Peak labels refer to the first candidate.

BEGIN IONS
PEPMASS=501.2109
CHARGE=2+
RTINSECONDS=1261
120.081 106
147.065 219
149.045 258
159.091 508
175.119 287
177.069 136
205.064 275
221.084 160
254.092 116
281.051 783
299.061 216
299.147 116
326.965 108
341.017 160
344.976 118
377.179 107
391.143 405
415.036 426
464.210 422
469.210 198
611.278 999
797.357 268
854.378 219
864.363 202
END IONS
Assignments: 175.119 (y1+ +R) | 377.179 (y3+ +SD) | 464.210 (y4+ +S) | 611.278 (y5+ +F) | 797.357 (y6+ +W) | 854.378 (y7+ +G) | 205.064 (b2+ +M[Oxidation]G) | 391.143 (b3+ +W) | 177.069 (a2+) | 469.210 (p-CH4SO++) | 120.081 (immonium F) | 159.091 (immonium W)
Candidate sequences:
1. M[Oxidation]GWFSSDR	0.99
Molecular formula: C43H60N12O14S
Monoisotopic mass: 1000.4073 Da
Matched intensity: 58%
Cleavages seen: 6 of 7
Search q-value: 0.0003
Neutral mass: 1000.407 Da

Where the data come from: Recorded for this sample: material: biological traces on historical clothing; extract: SDS-PAGE single band, trypsin digest. The enzyme used for digestion was trypsin. Acquisition instrument: Orbitrap Astral.